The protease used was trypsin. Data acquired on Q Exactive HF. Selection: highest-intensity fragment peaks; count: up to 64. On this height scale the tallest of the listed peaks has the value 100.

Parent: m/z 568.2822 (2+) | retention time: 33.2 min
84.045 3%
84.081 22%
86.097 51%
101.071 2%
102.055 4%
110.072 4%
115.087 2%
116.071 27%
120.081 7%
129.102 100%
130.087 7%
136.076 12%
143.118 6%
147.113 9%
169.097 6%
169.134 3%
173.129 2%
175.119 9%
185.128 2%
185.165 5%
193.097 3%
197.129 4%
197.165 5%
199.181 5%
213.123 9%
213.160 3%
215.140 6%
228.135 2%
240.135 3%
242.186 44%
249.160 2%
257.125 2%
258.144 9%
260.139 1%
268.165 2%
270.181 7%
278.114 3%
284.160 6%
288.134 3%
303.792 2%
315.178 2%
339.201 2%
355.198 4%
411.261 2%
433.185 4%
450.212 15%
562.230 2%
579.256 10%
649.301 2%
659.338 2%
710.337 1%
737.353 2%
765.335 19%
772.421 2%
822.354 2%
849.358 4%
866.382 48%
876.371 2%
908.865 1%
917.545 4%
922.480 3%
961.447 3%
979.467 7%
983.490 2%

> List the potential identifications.
[Carbamidomethyl]-VLTWESGMR (confidence 85%); alternatively none of these (confidence 15%)

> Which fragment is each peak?
84.05 imm E-H2O | 86.10 imm L/I | 102.06 imm E | 129.10 a1 | 175.12 y1 | 197.13 int. LT-H2O | 215.14 int. LT | 242.19 a2 | 260.14 int. TW-CO | 270.18 b2 | 288.13 int. TW | 433.19 y4-NH3 | 450.21 y4 | 562.23 y5-NH3 | 579.26 y5 | 765.34 y6 | 849.36 y7-NH3 | 866.38 y7 | 961.45 b8 | 979.47 y8

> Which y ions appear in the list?
y1, y4, y5, y6, y7 and y8.

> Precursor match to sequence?
The mass error is +0.6 ppm, as the calculated m/z is 568.2819.

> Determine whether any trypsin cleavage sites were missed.
None.

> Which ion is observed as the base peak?
m/z 129.102, ion a1, the first residue (V), charge 1+, minus CO.